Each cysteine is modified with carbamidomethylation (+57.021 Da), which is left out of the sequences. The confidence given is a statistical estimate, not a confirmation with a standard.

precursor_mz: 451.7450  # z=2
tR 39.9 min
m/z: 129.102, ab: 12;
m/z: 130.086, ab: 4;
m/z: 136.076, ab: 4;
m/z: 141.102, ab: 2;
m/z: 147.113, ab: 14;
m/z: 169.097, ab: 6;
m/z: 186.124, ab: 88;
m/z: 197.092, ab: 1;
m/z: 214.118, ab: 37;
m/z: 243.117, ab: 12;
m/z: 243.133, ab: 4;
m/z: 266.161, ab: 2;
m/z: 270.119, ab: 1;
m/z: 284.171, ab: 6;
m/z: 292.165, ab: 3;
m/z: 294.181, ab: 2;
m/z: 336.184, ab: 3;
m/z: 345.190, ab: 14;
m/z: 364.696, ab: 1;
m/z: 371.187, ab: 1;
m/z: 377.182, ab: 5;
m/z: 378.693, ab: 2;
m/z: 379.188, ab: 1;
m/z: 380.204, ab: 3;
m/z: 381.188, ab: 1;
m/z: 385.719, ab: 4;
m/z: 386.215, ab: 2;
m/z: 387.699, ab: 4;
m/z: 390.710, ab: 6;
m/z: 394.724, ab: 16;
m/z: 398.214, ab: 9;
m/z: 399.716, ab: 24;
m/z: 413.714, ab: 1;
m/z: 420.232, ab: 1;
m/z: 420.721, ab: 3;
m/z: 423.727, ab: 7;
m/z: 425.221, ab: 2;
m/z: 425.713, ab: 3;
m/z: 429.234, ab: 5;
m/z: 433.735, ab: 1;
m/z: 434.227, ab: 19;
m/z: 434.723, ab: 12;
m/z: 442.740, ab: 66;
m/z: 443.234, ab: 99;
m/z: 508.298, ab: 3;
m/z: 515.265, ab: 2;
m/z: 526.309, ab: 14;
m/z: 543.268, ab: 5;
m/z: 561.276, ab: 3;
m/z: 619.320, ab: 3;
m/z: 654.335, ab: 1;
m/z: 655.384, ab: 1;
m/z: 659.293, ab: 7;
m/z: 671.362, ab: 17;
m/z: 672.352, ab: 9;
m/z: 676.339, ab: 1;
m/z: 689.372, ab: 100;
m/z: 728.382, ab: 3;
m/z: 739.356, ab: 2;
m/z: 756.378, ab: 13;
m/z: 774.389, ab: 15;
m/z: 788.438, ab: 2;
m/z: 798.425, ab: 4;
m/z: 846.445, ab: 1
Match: NVYKNHK
Estimated confidence: 99%
Other possibilities: none
Calculated mass: 901.4770 Da; Mass error: -1.7 ppm; Explained intensity: 75%; Bond coverage: 6 of 6; Measured neutral mass: 901.475 Da; Residues whose order the peaks leave open: none
Fragment assignments:
m/z: 129.102, ab: 12, ion: y1-18;
m/z: 130.086, ab: 4, ion: y1-17;
m/z: 136.076, ab: 4, ion: immonium Y;
m/z: 141.102, ab: 2, ion: n/a;
m/z: 147.113, ab: 14, ion: y1;
m/z: 169.097, ab: 6, ion: n/a;
m/z: 186.124, ab: 88, ion: a2;
m/z: 197.092, ab: 1, ion: b2-17;
m/z: 214.118, ab: 37, ion: b2;
m/z: 243.117, ab: 12, ion: n/a;
m/z: 243.133, ab: 4, ion: n/a;
m/z: 266.161, ab: 2, ion: y2-18;
m/z: 270.119, ab: 1, ion: n/a;
m/z: 284.171, ab: 6, ion: y2;
m/z: 292.165, ab: 3, ion: int. YK;
m/z: 294.181, ab: 2, ion: n/a;
m/z: 336.184, ab: 3, ion: n/a;
m/z: 345.190, ab: 14, ion: y5^2;
m/z: 364.696, ab: 1, ion: n/a;
m/z: 371.187, ab: 1, ion: n/a;
m/z: 377.182, ab: 5, ion: b3;
m/z: 378.693, ab: 2, ion: b6^2;
m/z: 379.188, ab: 1, ion: n/a;
m/z: 380.204, ab: 3, ion: y3-18;
m/z: 381.188, ab: 1, ion: y3-17;
m/z: 385.719, ab: 4, ion: n/a;
m/z: 386.215, ab: 2, ion: y6-17^2;
m/z: 387.699, ab: 4, ion: n/a;
m/z: 390.710, ab: 6, ion: n/a;
m/z: 394.724, ab: 16, ion: y6^2;
m/z: 398.214, ab: 9, ion: y3;
m/z: 399.716, ab: 24, ion: n/a;
m/z: 413.714, ab: 1, ion: n/a;
m/z: 420.232, ab: 1, ion: n/a;
m/z: 420.721, ab: 3, ion: n/a;
m/z: 423.727, ab: 7, ion: n/a;
m/z: 425.221, ab: 2, ion: n/a;
m/z: 425.713, ab: 3, ion: n/a;
m/z: 429.234, ab: 5, ion: n/a;
m/z: 433.735, ab: 1, ion: n/a;
m/z: 434.227, ab: 19, ion: n/a;
m/z: 434.723, ab: 12, ion: n/a;
m/z: 442.740, ab: 66, ion: precursor-18^2;
m/z: 443.234, ab: 99, ion: precursor-17^2;
m/z: 508.298, ab: 3, ion: y4-18;
m/z: 515.265, ab: 2, ion: n/a;
m/z: 526.309, ab: 14, ion: y4;
m/z: 543.268, ab: 5, ion: int. YKNH;
m/z: 561.276, ab: 3, ion: n/a;
m/z: 619.320, ab: 3, ion: b5;
m/z: 654.335, ab: 1, ion: n/a;
m/z: 655.384, ab: 1, ion: n/a;
m/z: 659.293, ab: 7, ion: n/a;
m/z: 671.362, ab: 17, ion: n/a;
m/z: 672.352, ab: 9, ion: y5-17;
m/z: 676.339, ab: 1, ion: n/a;
m/z: 689.372, ab: 100, ion: y5;
m/z: 728.382, ab: 3, ion: a6;
m/z: 739.356, ab: 2, ion: b6-17;
m/z: 756.378, ab: 13, ion: b6;
m/z: 774.389, ab: 15, ion: n/a;
m/z: 788.438, ab: 2, ion: y6;
m/z: 798.425, ab: 4, ion: n/a;
m/z: 846.445, ab: 1, ion: n/a

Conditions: Experimental condition: run type: standard. The spectra were recorded with HCD fragmentation. Material: synthetic peptides.